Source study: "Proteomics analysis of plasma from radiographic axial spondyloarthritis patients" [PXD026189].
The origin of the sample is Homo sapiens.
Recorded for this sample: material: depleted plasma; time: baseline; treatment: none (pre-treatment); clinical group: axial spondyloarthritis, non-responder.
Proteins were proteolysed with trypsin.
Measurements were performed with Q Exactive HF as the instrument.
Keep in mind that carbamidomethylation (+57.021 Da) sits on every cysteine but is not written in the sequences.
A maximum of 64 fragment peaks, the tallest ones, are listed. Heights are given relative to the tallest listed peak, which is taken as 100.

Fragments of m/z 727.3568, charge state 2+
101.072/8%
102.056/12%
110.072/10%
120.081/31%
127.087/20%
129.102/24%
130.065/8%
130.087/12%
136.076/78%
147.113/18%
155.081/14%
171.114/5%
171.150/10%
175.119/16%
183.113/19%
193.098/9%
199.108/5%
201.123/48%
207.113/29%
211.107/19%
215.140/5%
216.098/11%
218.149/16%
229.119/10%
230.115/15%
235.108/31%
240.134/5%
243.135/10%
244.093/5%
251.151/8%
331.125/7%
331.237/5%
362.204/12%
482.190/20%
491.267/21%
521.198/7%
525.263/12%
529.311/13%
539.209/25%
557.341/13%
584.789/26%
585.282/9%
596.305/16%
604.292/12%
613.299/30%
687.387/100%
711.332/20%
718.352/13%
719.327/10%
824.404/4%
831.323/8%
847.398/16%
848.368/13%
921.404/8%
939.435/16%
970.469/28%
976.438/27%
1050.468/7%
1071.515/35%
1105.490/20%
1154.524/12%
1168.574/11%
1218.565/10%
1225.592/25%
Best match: EVGPTN[-17.0265]ADPVCLAK [leaning]
Neutral mass: 1452.699 Da
Fragment assignments: a1 at 102.056 | int(GP-CO) at 127.087 | y1-H2O at 129.102 | y1-NH3 at 130.087 | y1 at 147.113 | int(GP) at 155.081 | int(PT-CO) at 171.114 | int(PT) at 199.108 | a2 at 201.123 | b2-H2O at 211.107 | y2 at 218.149 | b2 at 229.119 | y3 at 331.237 | int(PTN[-17.0265]AD) at 482.190 | y4 at 491.267 | y11(2+) at 584.789 | y12-H2O(2+) at 604.292 | y12(2+) at 613.299 | y6 at 687.387 | precursor-H2O(2+) at 718.352 | y9 at 970.469 | y10 at 1071.515 | y11 at 1168.574 | y12 at 1225.592